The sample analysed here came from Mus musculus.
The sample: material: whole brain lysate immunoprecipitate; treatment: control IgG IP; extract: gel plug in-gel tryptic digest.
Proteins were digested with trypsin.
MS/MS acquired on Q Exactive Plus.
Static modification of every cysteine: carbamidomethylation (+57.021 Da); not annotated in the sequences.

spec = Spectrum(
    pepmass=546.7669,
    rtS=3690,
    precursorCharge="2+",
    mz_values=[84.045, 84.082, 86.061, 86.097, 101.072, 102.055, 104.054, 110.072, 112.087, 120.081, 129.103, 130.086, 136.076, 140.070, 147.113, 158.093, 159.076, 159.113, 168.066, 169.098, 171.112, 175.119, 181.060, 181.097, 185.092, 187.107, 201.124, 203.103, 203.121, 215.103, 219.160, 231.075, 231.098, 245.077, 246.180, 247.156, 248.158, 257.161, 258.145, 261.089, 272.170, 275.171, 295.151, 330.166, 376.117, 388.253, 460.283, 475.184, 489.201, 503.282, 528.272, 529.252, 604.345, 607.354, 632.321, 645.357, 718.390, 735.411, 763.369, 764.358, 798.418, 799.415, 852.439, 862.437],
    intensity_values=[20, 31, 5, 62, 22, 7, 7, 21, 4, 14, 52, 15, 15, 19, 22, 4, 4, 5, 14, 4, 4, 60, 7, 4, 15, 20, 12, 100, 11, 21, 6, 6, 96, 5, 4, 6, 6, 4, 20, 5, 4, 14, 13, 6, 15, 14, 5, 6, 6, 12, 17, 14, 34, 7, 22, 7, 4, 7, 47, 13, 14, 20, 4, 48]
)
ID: TEVMEDLQK
Assignment confidence: 99%
Calculated mass: 1091.5169 Da | Matched intensity: 59% | Bonds covered: 7 of 8 | Protein: Serine/threonine-protein kinase SIK3 (Sik3, Q6P4S6) | Protein positions: 477-485 | Species: Mus musculus | Observed mass: 1091.519 Da | Residues whose order the peaks leave open: T1-E2
Marked peaks: [(84.045, "immonium E-18"), (84.082, "immonium K-17"), (86.097, "immonium L/I"), (101.072, "immonium Q"), (102.055, "immonium E"), (104.054, "immonium M"), (129.103, "y1-18"), (130.086, "y1-17"), (147.113, "y1"), (203.103, "a2"), (231.098, "b2"), (245.077, "internal-ED"), (257.161, "y2-18"), (258.145, "y2-17"), (261.089, "internal-ME"), (275.171, "y2"), (330.166, "b3"), (376.117, "internal-MED"), (388.253, "y3"), (475.184, "internal-VMED"), (489.201, "internal-EVME"), (503.282, "y4"), (632.321, "y5"), (763.369, "y6"), (862.437, "y7")]